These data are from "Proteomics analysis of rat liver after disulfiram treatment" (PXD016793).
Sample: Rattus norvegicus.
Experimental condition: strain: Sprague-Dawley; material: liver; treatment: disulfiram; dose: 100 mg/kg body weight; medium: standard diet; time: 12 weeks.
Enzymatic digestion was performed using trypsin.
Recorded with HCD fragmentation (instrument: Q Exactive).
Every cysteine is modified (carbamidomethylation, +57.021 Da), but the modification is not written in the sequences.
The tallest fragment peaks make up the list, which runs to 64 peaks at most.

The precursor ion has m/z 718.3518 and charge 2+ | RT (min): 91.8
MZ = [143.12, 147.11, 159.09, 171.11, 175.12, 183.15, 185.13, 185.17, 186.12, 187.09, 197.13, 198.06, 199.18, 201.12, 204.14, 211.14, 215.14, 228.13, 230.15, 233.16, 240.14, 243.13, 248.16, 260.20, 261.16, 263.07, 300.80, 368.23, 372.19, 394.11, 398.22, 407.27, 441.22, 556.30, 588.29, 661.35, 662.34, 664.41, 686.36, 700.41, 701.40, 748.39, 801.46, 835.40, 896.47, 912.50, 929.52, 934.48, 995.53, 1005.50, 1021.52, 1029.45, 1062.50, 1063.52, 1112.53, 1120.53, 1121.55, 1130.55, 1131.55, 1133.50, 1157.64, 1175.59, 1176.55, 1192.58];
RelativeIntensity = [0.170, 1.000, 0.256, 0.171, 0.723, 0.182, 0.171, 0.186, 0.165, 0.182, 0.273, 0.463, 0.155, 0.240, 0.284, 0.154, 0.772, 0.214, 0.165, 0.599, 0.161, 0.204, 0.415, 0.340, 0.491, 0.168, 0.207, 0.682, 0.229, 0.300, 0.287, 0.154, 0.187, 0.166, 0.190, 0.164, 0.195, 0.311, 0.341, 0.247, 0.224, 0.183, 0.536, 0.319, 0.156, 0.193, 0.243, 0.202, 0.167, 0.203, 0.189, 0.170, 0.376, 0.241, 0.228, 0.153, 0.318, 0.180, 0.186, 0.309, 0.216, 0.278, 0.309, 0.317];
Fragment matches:
y1	147.11
y7	801.46
precursor-CH4SO^2+	686.36
y2	260.20
y6	664.41
b3	394.11
y8	929.52
b10-CH4SO	1112.53
y10	1157.64
y8-NH3	912.50
b9	1029.45
y3	407.27
Proposed peptide: M(ox)MDLQHGSLFLK
How sure: uncertain
Close rivals: MM(ox)DLQHGSLFLK, outside chance